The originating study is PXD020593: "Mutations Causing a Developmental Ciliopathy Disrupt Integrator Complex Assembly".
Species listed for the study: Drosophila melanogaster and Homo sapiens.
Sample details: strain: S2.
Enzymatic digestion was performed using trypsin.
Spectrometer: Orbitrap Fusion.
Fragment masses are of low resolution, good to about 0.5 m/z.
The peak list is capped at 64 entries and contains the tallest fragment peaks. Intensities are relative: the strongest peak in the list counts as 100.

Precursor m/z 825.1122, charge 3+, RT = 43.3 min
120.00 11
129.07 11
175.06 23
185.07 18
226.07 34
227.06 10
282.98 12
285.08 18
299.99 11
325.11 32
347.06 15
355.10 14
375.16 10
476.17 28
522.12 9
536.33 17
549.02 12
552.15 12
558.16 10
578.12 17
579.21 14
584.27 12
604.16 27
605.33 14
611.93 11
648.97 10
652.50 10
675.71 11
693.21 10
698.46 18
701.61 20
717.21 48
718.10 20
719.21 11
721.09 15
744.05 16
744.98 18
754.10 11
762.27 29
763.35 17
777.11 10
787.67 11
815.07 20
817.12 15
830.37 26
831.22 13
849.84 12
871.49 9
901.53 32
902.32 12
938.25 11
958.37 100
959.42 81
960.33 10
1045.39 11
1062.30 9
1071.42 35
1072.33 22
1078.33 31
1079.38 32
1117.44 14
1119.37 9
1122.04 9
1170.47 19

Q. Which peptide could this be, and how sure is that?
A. SGSAFQAIANMPQVIGALLQTTVR (secure)

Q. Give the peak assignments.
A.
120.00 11 immonium F
129.07 11 ?
175.06 23 y(1)
185.07 18 ?
226.07 34 ?
227.06 10 ?
282.98 12 ?
285.08 18 ?
299.99 11 ?
325.11 32 b(7)++
347.06 15 ?
355.10 14 ?
375.16 10 y(3)
476.17 28 y(4)
522.12 9 ?
536.33 17 y(10)++
549.02 12 ?
552.15 12 ?
558.16 10 ?
578.12 17 b(6)
579.21 14 ?
584.27 12 ?
604.16 27 y(5)
605.33 14 y(5) iso1
611.93 11 ?
648.97 10 ?
652.50 10 b(13)++
675.71 11 ?
693.21 10 ?
698.46 18 y(13)++
701.61 20 b(14)++
717.21 48 y(6)
718.10 20 y(6) iso1
719.21 11 ?
721.09 15 ?
744.05 16 ?
744.98 18 ?
754.10 11 ?
762.27 29 b(8)
763.35 17 b(8) iso1
777.11 10 ?
787.67 11 ?
815.07 20 ?
817.12 15 ?
830.37 26 y(7)
831.22 13 y(7) iso1
849.84 12 ?
871.49 9 ?
901.53 32 y(8)
902.32 12 ?
938.25 11 ?
958.37 100 y(9)
959.42 81 ?
960.33 10 ?
1045.39 11 ?
1062.30 9 ?
1071.42 35 y(10)
1072.33 22 y(10) iso1
1078.33 31 b(11)
1079.38 32 ?
1117.44 14 ?
1119.37 9 ?
1122.04 9 ?
1170.47 19 y(11)

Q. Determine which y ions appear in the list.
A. y1, y3, y4, y5, y6, y7, y8, y9, y10, y11 and y13.

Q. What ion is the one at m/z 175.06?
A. Assignment for m/z 175.06: y(1), i.e. the last residue (R), charge 1+.